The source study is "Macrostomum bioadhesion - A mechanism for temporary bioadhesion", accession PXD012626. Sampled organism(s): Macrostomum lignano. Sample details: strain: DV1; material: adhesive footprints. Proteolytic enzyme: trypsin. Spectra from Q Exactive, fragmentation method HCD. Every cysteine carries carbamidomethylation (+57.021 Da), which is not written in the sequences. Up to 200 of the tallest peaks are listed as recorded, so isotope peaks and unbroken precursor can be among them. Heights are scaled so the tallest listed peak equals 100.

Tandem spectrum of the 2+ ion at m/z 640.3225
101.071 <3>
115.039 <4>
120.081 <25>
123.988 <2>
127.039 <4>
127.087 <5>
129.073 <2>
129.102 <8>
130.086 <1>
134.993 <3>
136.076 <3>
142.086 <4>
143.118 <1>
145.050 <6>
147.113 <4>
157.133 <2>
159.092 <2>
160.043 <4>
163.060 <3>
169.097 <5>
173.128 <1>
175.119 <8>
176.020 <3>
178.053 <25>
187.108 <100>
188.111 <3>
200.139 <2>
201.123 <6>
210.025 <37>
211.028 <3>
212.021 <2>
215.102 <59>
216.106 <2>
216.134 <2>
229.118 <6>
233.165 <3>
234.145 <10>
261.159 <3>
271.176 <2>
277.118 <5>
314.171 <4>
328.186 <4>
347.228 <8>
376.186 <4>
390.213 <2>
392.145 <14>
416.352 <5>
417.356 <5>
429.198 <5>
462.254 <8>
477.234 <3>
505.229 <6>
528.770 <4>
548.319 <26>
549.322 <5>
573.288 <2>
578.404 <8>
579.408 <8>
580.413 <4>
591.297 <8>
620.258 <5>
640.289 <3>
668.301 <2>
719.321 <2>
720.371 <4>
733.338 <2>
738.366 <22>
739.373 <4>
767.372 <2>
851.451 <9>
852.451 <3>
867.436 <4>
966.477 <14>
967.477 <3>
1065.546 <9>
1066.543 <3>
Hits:
  DVVDIFEDISK: 0.99
Modifications: none | Chemical formula: C57H90N12O21 | Monoisotopic mass: 1278.6343 Da | Explained intensity: 61% | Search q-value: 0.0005 | Neutral mass: 1278.630 Da
Identified fragments: 147.11 y1; 234.15 y2; 347.23 y3; 462.25 y4; 591.30 y5; 738.37 y6; 851.45 y7; 966.48 y8; 1065.55 y9; 215.10 b2; 314.17 b3; 429.20 b4; 129.10 y1-H2O; 130.09 y1-NH3; 216.13 y2-H2O; 573.29 y5-H2O; 187.11 a2; 173.13 IS-CO internal; 201.12 IS internal; 229.12 DI internal; 233.17 IF-CO internal; 261.16 IF internal; 277.12 FE internal; 328.19 VDI internal; 376.19 DIF internal; 392.15 FED internal; 505.23 DIFE internal; 120.08 imm. F; 188.11 a2 isotope; 216.11 b2 isotope; 739.37 y6 isotope; 852.45 y7 isotope; 967.48 y8 isotope; 1066.54 y9 isotope